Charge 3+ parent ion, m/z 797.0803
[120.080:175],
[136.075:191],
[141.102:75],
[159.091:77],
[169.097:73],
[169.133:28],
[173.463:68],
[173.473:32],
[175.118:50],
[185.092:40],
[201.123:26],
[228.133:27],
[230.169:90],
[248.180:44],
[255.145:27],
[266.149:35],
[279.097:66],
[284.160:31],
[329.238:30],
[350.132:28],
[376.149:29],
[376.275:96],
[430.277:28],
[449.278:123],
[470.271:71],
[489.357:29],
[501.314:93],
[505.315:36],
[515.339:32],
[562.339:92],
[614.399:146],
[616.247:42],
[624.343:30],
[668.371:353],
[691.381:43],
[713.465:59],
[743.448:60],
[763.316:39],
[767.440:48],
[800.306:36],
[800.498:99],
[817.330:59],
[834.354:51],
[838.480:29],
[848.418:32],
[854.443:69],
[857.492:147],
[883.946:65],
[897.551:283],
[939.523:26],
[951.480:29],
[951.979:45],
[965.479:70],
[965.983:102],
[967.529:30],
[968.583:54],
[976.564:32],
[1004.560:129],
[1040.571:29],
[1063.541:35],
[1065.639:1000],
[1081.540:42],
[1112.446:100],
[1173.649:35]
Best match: NLNNC(cam)FAYDLVPAPSVLAAALR [99%]
Modifications: carbamidomethylation on C5
Chemical formula: C107H169N29O31S
Share of listed intensity explained: 57%
Species: Chaetomium thermophilum
Neutral mass: 2388.219 Da
Residues the ladder does not order: N1-L2, N3-C5, Y8-D9, L10-V11, A19-L21
Fragment annotation: {"120.080": "imm F", "136.075": "imm Y", "141.102": "int PA-CO", "169.097": "int PA", "175.118": "y1", "185.092": "int PS", "228.133": "b2", "266.149": "int PAP", "279.097": "int YD", "284.160": "int PSV", "350.132": "int AYD", "430.277": "y4", "449.278": "y9 2+", "501.314": "y5", "614.399": "y6", "616.247": "b5", "713.465": "y7", "763.316": "b6", "800.498": "y8", "817.330": "b7-NH3", "834.354": "b7", "897.551": "y9", "968.583": "y10", "1065.639": "y11", "1081.540": "y20 2+", "1112.446": "b9"}

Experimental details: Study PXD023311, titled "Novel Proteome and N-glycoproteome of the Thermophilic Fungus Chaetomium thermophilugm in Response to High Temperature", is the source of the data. Organism(s): Thermochaetoides thermophila. Experimental condition: strain: CGMCC 3.17990; material: mycelium; medium: CCM medium; time: 3 days growth; temperature: 30, 50 and 55 °C mixed in one TMT set; fraction: 18. The protease used was trypsin. For these measurements the instrument was Q Exactive Plus and fragmentation was done by HCD.